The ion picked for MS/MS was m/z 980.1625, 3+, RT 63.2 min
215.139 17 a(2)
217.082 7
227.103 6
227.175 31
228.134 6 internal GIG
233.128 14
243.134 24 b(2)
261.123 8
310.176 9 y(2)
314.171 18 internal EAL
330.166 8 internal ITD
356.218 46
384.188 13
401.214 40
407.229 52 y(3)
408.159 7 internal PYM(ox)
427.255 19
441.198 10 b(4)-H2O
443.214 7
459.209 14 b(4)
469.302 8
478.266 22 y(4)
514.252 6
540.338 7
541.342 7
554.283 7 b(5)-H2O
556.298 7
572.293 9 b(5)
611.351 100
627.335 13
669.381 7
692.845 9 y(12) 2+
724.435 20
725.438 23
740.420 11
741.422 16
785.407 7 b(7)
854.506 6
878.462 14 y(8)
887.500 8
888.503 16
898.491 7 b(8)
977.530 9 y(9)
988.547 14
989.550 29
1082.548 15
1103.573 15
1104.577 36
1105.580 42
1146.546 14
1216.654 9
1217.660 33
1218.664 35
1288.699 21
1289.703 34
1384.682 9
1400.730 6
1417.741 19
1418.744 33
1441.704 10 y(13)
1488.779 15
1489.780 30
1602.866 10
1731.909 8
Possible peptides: {"EITDIVNIGIGGSDLGPYM(ox)VSEALAPYK": 0.90}
Elemental formula: C131H208N30O44S; Error: -0.8 ppm; Share of listed intensity explained: 23%; Bonds covered: 12 of 27; Source protein: Glucose-6-phosphate isomerase (pgi, B6ELK8); Protein positions: 147-174; Measured neutral mass: 2937.466 Da; Stretches of unproven order: E1-I2, T3-D4, V6-N7, G9-L15, P17-M19, S21-L24, Y27-K28

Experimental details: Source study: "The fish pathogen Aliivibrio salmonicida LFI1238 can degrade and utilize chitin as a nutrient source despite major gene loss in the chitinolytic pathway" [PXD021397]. The sample material stems from Aliivibrio salmonicida LFI1238. Sample details: strain: LFI1238; medium: minimal medium with 1% beta-chitin as sole carbon source; time: mid-exponential phase. The proteins were cleaved with trypsin. Acquisition: HCD on Q Exactive.